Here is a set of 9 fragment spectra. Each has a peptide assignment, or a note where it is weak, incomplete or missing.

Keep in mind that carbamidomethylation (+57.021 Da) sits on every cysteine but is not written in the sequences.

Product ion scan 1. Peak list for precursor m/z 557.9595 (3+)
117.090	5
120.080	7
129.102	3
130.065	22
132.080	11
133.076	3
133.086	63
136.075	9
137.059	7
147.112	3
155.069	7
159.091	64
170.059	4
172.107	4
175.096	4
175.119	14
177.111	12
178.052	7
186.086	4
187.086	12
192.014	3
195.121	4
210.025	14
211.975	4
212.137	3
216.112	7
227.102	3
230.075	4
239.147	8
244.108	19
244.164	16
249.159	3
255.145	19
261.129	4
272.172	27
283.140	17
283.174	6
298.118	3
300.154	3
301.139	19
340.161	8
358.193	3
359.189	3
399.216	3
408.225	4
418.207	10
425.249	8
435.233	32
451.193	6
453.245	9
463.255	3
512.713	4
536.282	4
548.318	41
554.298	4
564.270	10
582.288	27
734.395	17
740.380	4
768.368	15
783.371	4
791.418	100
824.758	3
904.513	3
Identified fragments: 136.075 = immonium Y, 159.091 = immonium W, 175.119 = y1, 186.086 = int. GQ, 216.112 = int. GW-28, 244.108 = int. GW, 255.145 = a3, 272.172 = y2, 283.140 = b3, 300.154 = int. GLE, 340.161 = b4, 359.189 = y5-17^2+, 418.207 = y3-17, 425.249 = a5, 435.233 = y3, 453.245 = b5, 548.318 = y4, 582.288 = b6, 734.395 = y5, 768.368 = b7, 791.418 = y6
Candidate sequences:
- PGQGLEWIGWIYPR [very strong, 99%]
Calculated mass: 1670.8569 Da | Mass error: -0.1 ppm

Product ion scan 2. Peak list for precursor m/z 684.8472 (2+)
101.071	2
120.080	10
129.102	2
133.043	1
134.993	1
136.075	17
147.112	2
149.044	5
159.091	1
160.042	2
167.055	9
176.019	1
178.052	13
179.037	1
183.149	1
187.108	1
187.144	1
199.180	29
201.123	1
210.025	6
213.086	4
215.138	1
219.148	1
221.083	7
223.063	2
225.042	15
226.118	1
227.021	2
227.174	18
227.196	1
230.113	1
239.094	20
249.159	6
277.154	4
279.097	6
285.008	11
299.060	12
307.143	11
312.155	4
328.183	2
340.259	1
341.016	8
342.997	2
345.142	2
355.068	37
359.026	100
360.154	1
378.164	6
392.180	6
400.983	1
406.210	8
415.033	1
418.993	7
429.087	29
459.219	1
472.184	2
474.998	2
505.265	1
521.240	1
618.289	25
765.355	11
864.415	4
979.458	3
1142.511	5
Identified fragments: 120.080 = immonium F, 129.102 = y1-18, 133.043 = immonium C(cam), 136.075 = immonium Y, 147.112 = y1, 199.180 = a2, 227.174 = b2, 307.143 = y2, 312.155 = int. PDV, 360.154 = int. FPD, 378.164 = int. YDV, 392.180 = int. LYD, 406.210 = y3, 459.219 = int. DVFP, 472.184 = int. PDVC, 505.265 = b4, 521.240 = y4, 618.289 = y5, 765.355 = y6, 864.415 = y7, 979.458 = y8, 1142.511 = y9
Candidate sequences:
- ILYDVFPDVCK [very strong, 99%]
Calculated mass: 1367.6795 Da | Mass error: +0.2 ppm

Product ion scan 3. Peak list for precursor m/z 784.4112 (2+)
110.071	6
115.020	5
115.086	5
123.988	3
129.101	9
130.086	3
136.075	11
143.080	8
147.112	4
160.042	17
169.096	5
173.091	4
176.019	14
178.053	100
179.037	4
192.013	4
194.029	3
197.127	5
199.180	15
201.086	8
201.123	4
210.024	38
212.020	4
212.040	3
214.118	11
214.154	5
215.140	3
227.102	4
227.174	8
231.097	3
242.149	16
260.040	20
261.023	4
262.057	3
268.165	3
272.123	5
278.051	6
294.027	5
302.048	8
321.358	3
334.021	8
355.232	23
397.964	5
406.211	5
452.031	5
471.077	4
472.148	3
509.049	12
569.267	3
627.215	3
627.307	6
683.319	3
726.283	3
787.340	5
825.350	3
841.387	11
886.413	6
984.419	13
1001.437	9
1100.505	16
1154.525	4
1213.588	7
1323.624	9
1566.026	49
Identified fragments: 110.071 = immonium H, 129.101 = y1-18, 130.086 = y1-17, 147.112 = y1, 199.180 = a2, 227.174 = b2, 355.232 = b3, 627.307 = y5, 787.340 = y6, 886.413 = y7, 984.419 = y8-17, 1001.437 = y8, 1100.505 = y9, 1213.588 = y10, 1323.624 = y11-18
Candidate sequences:
- ILQIVDVCHDVEK [very strong, 99%]
Calculated mass: 1566.8076 Da | Mass error: +0.2 ppm

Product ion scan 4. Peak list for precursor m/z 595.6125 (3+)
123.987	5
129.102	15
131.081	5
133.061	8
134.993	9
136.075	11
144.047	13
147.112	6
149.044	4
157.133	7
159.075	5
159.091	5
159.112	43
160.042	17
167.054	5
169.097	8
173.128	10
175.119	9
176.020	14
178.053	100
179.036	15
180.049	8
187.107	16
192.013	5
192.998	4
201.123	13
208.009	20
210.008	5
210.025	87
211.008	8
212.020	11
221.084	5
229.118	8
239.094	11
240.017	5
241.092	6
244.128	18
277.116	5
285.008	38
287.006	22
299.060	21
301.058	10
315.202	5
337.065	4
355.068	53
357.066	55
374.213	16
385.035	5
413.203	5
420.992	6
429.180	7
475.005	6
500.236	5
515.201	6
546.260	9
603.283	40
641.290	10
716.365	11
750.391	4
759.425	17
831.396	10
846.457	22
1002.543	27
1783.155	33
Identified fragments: 169.097 = b2, 175.119 = y1, 374.213 = y4, 429.180 = b4, 546.260 = y6, 603.283 = y7, 716.365 = y8, 831.396 = y9
Candidate sequences:
- PAMEPGNGSLDLGGDAAGR [strong, 90%]
Calculated mass: 1783.8159 Da | Mass error: -0.1 ppm

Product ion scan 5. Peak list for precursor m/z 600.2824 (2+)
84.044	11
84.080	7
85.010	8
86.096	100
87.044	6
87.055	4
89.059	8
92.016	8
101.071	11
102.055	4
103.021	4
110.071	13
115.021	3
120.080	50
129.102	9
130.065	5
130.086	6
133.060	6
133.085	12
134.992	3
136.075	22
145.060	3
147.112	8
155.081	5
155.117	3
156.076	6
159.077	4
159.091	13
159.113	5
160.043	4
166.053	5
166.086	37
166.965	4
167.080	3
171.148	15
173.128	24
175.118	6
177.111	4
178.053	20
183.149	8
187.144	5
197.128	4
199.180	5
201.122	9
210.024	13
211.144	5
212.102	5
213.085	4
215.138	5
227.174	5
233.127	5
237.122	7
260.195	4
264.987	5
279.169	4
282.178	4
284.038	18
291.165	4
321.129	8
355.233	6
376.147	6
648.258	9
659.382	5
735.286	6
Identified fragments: 84.044 = immonium Q-17, 86.096 = immonium L/I, 101.071 = immonium Q, 120.080 = immonium F, 136.075 = immonium Y, 166.086 = y1, 213.085 = b2, 279.169 = y2, 376.147 = b3, 648.258 = b6, 735.286 = b7
Candidate sequences:
- DPYSGQSVSLF [moderate, 70%]

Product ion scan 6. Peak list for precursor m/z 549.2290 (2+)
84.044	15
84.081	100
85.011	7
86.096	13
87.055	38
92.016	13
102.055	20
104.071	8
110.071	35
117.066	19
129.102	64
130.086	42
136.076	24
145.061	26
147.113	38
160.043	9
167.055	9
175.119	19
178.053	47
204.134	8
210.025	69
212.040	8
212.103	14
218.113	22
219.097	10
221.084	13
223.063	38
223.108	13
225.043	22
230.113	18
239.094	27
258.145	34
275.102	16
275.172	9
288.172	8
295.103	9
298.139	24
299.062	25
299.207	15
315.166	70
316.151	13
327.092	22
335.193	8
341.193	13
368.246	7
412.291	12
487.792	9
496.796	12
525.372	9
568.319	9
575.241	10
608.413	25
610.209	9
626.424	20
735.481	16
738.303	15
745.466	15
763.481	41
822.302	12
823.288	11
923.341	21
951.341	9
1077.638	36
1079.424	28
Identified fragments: 84.081 = immonium K-17, 87.055 = immonium N, 117.066 = a2, 129.102 = y1-18, 130.086 = y1-17, 136.076 = immonium Y, 145.061 = b2, 147.113 = y1, 298.139 = y2, 575.241 = y4, 738.303 = y5, 951.341 = b8
Candidate sequences:
- SGNTYYNEK + a sodium ion in place of a proton (+21.982 Da) (site open) [weak, 40%]

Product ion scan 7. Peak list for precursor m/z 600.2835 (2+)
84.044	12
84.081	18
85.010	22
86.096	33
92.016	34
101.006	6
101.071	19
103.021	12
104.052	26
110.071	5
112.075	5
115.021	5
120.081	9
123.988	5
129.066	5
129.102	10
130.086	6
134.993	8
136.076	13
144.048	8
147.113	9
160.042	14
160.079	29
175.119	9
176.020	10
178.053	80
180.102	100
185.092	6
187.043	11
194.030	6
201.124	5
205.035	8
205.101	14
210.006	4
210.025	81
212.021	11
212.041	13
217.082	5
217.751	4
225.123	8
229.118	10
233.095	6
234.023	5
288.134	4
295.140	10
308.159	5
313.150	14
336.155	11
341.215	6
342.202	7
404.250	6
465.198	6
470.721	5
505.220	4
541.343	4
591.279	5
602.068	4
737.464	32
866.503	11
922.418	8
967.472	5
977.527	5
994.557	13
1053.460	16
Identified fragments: 84.081 = immonium K-17, 104.052 = immonium M, 120.081 = immonium F, 129.102 = y1-18, 130.086 = y1-17, 147.113 = y1, 205.101 = a2, 233.095 = b2, 404.250 = y4, 591.279 = prec-18^2+, 967.472 = y9, 1053.460 = b10
Candidate sequences:
- MTDSDFVSAVK [very weak, 35%]

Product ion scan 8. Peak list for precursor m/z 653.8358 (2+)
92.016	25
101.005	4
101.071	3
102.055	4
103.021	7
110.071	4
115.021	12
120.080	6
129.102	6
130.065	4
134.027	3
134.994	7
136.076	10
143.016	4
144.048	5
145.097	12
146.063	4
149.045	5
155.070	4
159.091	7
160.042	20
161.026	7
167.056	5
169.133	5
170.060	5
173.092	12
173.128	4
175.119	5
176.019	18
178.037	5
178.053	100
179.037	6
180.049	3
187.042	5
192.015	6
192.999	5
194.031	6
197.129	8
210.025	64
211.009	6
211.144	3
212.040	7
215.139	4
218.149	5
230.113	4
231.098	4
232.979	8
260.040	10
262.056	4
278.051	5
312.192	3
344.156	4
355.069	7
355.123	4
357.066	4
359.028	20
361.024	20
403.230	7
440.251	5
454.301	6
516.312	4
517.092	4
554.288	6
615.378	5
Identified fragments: 101.071 = immonium Q, 102.055 = immonium E, 120.080 = immonium F, 129.102 = y1-18, 145.097 = a2, 173.092 = b2, 218.149 = y2, 403.230 = y4, 516.312 = y5, 615.378 = y6
Candidate sequences:
- TAEENFVIGQAK [moderate, 75%]

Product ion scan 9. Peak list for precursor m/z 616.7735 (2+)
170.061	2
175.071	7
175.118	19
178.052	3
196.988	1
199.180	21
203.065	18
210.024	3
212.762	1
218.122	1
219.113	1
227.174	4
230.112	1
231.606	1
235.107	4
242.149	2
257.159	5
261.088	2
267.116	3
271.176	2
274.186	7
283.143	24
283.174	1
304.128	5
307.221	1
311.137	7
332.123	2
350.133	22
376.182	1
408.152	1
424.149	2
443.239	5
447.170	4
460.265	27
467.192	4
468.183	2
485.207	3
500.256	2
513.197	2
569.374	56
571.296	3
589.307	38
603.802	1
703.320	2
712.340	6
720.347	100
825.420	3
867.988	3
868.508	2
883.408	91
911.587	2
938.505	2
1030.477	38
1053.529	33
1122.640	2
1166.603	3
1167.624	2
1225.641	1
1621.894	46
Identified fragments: 175.071 = a2, 175.118 = y1, 203.065 = b2, 257.159 = y2-17, 261.088 = int. ME, 274.186 = y2, 283.143 = int. FY-28, 311.137 = int. FY, 332.123 = b3-18, 350.133 = b3, 424.149 = int. YME, 443.239 = y3-17, 447.170 = int. MEW, 460.265 = y3, 513.197 = b4, 571.296 = y4-18, 589.307 = y4, 703.320 = y5-17, 720.347 = y5, 883.408 = y6, 1030.477 = y7
Candidate sequences:
- SDFYMEWVR [very strong, 99%]
Calculated mass: 1231.5332 Da | Mass error: -0.6 ppm

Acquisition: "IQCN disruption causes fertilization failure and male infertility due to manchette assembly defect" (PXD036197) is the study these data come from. The sample was taken from Mus musculus. The study examines how loss of the IQ-motif protein IQCN causes sperm head defects and fertilization failure. Calmodulin was immunoprecipitated from testes of wild-type and Iqcn knockout mice (two per group) and co-precipitated proteins were quantified label-free by LC-MS to find calmodulin-binding proteins altered by IQCN loss. Digestion protease: trypsin. Acquisition was done on Q Exactive HF. Where isotope peaks gave a fragment's charge, it was converted to its singly charged m/z.